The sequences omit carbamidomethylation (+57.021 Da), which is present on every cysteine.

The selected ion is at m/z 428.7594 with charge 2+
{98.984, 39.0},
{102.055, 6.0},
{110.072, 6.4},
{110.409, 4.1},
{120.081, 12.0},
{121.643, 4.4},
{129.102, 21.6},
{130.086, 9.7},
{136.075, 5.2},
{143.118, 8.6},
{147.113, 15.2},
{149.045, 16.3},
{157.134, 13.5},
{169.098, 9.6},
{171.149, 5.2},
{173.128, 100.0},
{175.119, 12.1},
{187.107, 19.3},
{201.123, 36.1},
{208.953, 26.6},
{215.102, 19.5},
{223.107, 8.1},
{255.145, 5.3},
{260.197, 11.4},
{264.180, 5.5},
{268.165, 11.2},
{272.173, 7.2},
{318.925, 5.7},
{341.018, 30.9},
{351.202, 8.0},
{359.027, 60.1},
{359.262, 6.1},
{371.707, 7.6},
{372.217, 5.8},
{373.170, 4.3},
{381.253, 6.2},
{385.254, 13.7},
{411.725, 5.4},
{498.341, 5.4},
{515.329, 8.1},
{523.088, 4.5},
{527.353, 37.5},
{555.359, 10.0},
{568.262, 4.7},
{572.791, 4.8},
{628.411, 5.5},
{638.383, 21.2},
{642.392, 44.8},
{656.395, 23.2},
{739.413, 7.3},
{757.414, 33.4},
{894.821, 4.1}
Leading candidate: SLEPAVLK 0.98
Mods: none; Matched intensity: 38%; Bonds covered: 5 of 7; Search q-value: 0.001
Fragment assignments: 102.06 (imm E), 129.10 (y1-H2O), 130.09 (y1-NH3), 147.11 (y1), 173.13 (a2), 201.12 (b2), 260.20 (y2), 264.18 (y5++), 268.17 (internal PAV), 359.26 (y3), 527.35 (y5), 638.38 (y6-H2O), 656.40 (y6)
Further peaks fit a co-eluting peptide: VDSGLLPR [z=2] - 175.12 (y1), 215.10 (b2), 272.17 (y2), 385.25 (y3), 498.34 (y4), 555.36 (y5), 642.39 (y6), 757.41 (y7)

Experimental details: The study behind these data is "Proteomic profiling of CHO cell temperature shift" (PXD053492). The sample was sourced from Cricetulus griseus. Conditions of this sample: strain: CHO-K1 (monoclonal antibody producing); material: cells; medium: SFM-II; treatment: 37 °C (no shift). Peptides were generated by digestion with trypsin. The instrument was Orbitrap Eclipse, and the fragmentation method was HCD.